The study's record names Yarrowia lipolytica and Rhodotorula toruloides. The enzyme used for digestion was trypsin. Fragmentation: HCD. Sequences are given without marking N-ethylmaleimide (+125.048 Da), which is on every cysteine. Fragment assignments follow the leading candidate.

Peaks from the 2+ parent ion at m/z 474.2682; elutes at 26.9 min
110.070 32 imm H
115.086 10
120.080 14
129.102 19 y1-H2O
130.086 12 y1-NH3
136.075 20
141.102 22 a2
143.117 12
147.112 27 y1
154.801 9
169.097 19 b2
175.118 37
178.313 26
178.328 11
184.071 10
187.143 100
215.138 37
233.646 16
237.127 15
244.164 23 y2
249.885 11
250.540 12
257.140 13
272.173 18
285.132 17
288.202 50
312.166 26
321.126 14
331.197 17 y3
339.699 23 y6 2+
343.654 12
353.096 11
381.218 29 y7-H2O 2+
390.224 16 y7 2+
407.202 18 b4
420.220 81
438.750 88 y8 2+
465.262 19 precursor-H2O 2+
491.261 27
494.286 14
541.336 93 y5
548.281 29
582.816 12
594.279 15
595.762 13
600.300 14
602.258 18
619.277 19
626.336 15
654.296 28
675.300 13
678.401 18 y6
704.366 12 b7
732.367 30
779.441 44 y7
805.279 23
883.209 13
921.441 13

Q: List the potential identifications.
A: APTHPLSPK (99%)